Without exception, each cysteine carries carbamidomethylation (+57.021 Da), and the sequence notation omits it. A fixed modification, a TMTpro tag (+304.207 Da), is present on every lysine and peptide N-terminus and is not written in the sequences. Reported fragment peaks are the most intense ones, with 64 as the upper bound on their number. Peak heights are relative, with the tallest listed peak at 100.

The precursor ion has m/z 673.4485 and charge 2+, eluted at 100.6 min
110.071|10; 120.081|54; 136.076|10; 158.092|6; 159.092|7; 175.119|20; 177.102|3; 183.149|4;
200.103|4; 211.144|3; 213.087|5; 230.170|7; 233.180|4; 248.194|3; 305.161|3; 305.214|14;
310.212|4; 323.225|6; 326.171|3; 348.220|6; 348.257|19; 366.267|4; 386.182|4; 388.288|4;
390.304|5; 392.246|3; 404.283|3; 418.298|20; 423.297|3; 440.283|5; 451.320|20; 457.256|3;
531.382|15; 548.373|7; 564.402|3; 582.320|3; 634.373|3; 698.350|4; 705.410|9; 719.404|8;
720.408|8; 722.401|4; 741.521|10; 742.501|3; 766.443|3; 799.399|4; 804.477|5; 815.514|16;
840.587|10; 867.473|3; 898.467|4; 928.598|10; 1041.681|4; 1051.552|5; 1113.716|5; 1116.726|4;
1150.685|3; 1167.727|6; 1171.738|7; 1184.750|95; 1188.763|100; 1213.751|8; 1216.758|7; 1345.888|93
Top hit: LLPLVIAFR
Estimated confidence: 0.99
PTMs: only the fixed ones
Elemental formula: C60[13C]7H113N13[15N]2O13
Calculated mass: 1344.8818 Da
Precursor mass error: +0.5 ppm
Bond coverage: 5 of 8
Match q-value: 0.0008
Precursor neutral mass: 1344.882 Da
Marked peaks: {"1345.888": "parent", "120.081": "immonium F", "418.298": "b1", "175.119": "y1", "815.514": "y7", "531.382": "b2", "305.214": "cleaved tag", "840.587": "b5", "741.521": "b4", "928.598": "y8", "158.092": "y1-NH3", "390.304": "a1", "310.212": "int(PLV)", "305.161": "y2-NH3", "423.297": "int(LPLV)"}

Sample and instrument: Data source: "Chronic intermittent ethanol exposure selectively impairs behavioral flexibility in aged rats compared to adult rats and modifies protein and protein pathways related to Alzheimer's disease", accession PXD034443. Taxonomy: Rattus norvegicus. Recorded for this sample: material: hippocampus; time: aged (70 weeks old at start); tmt mix: ethanol gavage and water gavage rats; fraction: 12. Protein cleavage by trypsin. Instrument: Q Exactive HF.